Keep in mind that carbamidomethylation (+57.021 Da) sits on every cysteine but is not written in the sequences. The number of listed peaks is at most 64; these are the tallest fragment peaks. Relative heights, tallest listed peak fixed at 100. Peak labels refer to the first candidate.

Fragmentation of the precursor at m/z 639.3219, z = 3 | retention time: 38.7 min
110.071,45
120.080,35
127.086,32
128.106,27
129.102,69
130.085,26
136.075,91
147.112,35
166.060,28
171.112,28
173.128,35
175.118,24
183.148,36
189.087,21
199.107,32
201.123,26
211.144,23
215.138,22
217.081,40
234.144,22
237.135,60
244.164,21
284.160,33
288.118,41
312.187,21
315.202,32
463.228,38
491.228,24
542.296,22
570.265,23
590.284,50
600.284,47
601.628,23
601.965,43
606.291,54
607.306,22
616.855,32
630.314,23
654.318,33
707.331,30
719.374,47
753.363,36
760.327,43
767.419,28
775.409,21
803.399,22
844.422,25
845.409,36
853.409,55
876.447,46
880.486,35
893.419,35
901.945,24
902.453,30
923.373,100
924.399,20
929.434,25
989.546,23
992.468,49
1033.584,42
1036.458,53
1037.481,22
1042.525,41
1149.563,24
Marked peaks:
175.118  y1+ +R
463.228  y4+ +SNS
600.284  y5+ +H
760.327  y6+ +C
923.373  y7+ +Y
1036.458  y8+ +I
1149.563  y9+ +L
753.363  y12++ +NNQ
853.409  y14++ +TV
901.945  y15++ +P
601.628  y15+++
211.144  b2+ +LP
312.187  b3+ +T
767.419  b7+
880.486  b8+ +L
893.419  y15-NH3++
183.148  a2+
654.318  internal PTVNNQ
110.071  immonium H
136.075  immonium Y
601.965  y15+++ isotope
902.453  y15++ isotope
Rank 1: LPTVNNQLIYCHSNSR 99%
Calculated mass: 1914.9370 Da
Taxon: Homo sapiens
Measured neutral mass: 1914.944 Da
Order taken from the database: N5-Q7, S13-S15

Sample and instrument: Biological source: Homo sapiens. Peptides were produced with trypsin as the protease. Ion dissociation was performed by HCD.